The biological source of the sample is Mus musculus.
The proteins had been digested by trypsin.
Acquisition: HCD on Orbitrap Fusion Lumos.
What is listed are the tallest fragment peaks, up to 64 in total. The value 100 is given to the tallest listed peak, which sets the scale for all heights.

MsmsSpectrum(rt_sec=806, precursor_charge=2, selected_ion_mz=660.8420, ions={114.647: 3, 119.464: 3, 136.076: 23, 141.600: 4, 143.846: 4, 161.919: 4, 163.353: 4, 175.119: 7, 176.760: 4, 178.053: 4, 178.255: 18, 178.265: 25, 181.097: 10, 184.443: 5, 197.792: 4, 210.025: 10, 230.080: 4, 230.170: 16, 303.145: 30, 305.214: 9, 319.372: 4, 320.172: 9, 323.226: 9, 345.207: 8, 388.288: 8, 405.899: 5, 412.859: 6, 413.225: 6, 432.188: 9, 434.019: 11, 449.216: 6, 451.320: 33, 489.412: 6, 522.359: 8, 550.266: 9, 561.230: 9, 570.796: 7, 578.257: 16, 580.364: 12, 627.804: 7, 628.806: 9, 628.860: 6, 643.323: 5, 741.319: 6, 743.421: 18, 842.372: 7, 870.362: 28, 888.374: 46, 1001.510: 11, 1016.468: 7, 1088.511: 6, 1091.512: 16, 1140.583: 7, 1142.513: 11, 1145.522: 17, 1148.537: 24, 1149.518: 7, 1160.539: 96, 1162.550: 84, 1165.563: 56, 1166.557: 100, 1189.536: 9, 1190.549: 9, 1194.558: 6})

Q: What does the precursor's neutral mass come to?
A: In daltons, 1319.669, from (m/z − 1.00728) × 2.

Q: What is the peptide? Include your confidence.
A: YREEYEK(+304.21) 0.95

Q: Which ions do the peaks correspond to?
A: 451.320 = y1; 580.364 = y2; 743.421 = y3; 1001.510 = y5; 320.172 = b2; 449.216 = b3; 578.257 = b4; 741.319 = b5; 870.362 = b6; 1140.583 = y6-NH3; 570.796 = y6-NH3++; 303.145 = b2-NH3; 432.188 = b3-NH3; 561.230 = b4-NH3; 550.266 = a4; 842.372 = a6; 136.076 = immonium Y; 305.214 = intact tag